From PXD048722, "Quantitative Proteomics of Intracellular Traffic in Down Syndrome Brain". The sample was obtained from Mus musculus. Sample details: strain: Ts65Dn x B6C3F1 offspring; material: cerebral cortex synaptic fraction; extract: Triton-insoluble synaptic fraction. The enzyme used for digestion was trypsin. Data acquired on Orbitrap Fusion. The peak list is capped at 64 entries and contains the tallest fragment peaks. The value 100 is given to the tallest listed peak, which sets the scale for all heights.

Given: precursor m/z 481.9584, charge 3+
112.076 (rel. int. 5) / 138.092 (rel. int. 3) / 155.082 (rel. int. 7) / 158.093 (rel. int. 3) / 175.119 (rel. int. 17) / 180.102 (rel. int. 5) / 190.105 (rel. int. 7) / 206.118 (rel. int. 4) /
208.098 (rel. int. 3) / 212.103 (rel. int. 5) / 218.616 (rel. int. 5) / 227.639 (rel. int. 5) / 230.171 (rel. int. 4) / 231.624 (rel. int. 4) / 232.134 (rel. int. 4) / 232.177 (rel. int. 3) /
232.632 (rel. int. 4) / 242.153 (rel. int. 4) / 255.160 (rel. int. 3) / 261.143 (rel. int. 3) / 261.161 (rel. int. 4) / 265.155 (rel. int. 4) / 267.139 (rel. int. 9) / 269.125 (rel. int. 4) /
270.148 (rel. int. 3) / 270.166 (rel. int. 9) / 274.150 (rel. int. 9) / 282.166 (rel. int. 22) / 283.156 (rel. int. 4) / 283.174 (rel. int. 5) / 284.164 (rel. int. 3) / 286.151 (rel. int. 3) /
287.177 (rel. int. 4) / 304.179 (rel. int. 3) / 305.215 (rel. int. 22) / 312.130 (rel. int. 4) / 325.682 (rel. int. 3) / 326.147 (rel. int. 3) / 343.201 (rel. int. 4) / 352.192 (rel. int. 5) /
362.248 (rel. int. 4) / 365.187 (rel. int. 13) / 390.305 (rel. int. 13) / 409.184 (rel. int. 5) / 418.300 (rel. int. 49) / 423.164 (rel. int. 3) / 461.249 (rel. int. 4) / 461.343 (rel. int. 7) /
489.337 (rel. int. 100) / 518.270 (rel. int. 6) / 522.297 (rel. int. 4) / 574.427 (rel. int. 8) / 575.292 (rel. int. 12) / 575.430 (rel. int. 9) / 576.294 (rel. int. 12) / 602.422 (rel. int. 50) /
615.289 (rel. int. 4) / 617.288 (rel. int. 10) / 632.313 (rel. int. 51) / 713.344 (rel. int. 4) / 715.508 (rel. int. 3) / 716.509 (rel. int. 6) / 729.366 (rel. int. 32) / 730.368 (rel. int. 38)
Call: [TMTpro]-LAIIPGGGGTQR (confident)
Formula: C57[13C]7H111N17[15N]2O18; Theoretical neutral mass: 1442.8530 Da; Bond coverage: 9 of 11; Protein match: Methylglutaconyl-CoA hydratase, mitochondrial (Auh, Q9JLZ3); Taxon: Mus musculus; Precursor neutral mass: 1442.853 Da; Stretches of unproven order: G9-Q11
Ion assignments:
y1 175.119
y4 461.249
y5 518.270
y6 575.292
y7 632.313
y8 729.366
y8^2+ 365.187
b1 418.300
b2 489.337
b3 602.422
b4 715.508
y1-NH3 158.093
y2-NH3 286.151
y7-NH3 615.289
a1 390.305
a2 461.343
a3 574.427
int PG 155.082
int PGG 212.103
int PGGG 269.125
int PGGGG 326.147
whole tag 305.215